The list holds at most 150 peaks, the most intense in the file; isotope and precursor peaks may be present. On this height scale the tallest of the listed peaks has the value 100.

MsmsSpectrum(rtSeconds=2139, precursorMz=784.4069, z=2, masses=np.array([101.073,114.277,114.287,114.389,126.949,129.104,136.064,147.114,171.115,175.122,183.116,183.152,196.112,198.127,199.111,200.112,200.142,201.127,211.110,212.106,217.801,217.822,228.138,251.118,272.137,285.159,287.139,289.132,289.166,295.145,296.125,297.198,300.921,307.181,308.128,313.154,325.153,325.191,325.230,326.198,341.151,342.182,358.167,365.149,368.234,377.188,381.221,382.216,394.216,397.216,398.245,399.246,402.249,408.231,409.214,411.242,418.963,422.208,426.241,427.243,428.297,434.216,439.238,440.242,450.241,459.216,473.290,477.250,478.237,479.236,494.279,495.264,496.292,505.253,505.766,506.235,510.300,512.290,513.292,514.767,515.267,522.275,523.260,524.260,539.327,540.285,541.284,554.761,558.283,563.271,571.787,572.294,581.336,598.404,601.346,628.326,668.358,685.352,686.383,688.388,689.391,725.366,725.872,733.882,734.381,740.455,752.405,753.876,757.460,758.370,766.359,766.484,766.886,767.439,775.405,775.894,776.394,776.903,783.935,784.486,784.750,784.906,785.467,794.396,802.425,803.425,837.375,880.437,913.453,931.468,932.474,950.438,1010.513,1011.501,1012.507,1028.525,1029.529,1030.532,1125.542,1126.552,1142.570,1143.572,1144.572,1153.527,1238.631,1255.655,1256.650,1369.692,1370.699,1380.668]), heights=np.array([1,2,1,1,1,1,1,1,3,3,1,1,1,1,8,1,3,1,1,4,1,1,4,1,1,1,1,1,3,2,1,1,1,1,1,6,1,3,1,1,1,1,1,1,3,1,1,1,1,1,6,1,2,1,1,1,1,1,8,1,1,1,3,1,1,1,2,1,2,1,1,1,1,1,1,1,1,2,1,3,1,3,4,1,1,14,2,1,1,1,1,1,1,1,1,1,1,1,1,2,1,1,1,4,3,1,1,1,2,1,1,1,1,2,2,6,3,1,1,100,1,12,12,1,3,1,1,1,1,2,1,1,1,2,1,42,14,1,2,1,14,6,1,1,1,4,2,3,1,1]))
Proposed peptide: TPNLNPENSQAINR
Probability: 99%
Mods: none | Calculated mass: 1566.7750 Da | Cleavages seen: 13 of 13
What each peak is: 101.073 = Q immonium, 171.115 = a2, 175.122 = y1, 199.111 = b2, 200.112 = b2 13C, 200.142 = internal-NL-CO, 212.106 = internal-PN, 228.138 = internal-NL, 272.137 = y2-NH3, 285.159 = a3, 287.139 = internal-SQA, 289.166 = y2, 295.145 = b3-H2O, 296.125 = b3-NH3, 313.154 = b3, 325.191 = internal-PNL, 326.198 = internal-PNL 13C, 341.151 = internal-NPE, 342.182 = internal-NLN, 398.245 = a4, 399.246 = a4 13C, 402.249 = y3, 408.231 = b4-H2O, 409.214 = b4-NH3, 426.241 = b4, 427.243 = b4 13C, 439.238 = internal-PNLN, 440.242 = internal-PNLN 13C, 473.290 = y4, 505.766 = y9-H2O^2, 512.290 = a5, 513.292 = a5 13C, 514.767 = y9^2, 515.267 = y9^2 13C, 522.275 = b5-H2O, 523.260 = b5-NH3, 524.260 = b5-NH3 13C, 540.285 = b5, 541.284 = b5 13C, 563.271 = y10-NH3^2, 571.787 = y10^2, 572.294 = y10^2 13C, 601.346 = y5, 628.326 = y11^2, 685.352 = y12^2, 688.388 = y6, 689.391 = y6 13C, 725.366 = y13-NH3^2, 725.872 = y13-NH3^2 13C, 733.882 = y13^2, 734.381 = y13^2 13C, 775.405 = p-H2O^2, 775.894 = p-NH3^2, 776.394 = p-NH3^2 13C, 802.425 = y7, 803.425 = y7 13C, 880.437 = b8, 913.453 = y8-H2O, 931.468 = y8, 932.474 = y8 13C, 950.438 = b9-NH3, 1010.513 = y9-H2O, 1011.501 = y9-NH3, 1012.507 = y9-NH3 13C, 1028.525 = y9, 1029.529 = y9 13C, 1030.532 = y9 13C2, 1125.542 = y10-NH3, 1126.552 = y10-NH3 13C, 1142.570 = y10, 1143.572 = y10 13C, 1144.572 = y10 13C2, 1238.631 = y11-NH3, 1255.655 = y11, 1256.650 = y11 13C, 1369.692 = y12, 1370.699 = y12 13C

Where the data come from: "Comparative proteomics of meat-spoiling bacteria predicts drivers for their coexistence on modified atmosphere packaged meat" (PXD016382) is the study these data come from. Sample conditions: material: bacterial cells; medium: meat simulation medium; time: exponential growth phase. Peptides were produced with trypsin as the protease. The instrument was Q Exactive HF-X, and the fragmentation method was HCD.